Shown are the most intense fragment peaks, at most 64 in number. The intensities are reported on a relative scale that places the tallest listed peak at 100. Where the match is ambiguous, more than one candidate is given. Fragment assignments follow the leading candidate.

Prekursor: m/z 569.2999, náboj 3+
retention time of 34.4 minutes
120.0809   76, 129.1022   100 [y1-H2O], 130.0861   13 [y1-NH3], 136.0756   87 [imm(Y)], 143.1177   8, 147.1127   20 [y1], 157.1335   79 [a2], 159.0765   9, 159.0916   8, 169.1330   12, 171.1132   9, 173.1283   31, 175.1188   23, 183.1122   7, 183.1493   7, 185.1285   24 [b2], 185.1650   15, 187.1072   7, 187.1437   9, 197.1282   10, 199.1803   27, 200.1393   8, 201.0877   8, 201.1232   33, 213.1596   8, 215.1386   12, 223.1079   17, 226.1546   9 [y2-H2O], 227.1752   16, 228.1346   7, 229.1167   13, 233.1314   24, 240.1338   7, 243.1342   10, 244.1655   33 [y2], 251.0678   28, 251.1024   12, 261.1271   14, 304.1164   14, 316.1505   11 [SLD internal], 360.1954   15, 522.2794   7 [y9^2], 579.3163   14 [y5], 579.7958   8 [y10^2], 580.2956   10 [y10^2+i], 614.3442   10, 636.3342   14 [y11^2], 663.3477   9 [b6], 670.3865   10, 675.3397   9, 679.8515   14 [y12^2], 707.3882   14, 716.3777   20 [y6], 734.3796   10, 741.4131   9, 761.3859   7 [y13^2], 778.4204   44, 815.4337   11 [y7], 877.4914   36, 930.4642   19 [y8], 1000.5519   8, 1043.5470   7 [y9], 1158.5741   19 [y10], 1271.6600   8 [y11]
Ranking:
  AIYSLDLDVHYTAPK (0.99)
Mods: none
Error: +3.3 ppm
Intensity explained: 45%
Bonds covered: 11 of 14
Measured neutral mass: 1704.878 Da

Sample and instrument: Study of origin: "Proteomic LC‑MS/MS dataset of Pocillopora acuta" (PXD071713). Source organism: Pocillopora acuta. Conditions of this sample: material: whole larvae (pool of 10); time: planula larva. Protein cleavage by trypsin. Measured on Q Exactive HF (HCD).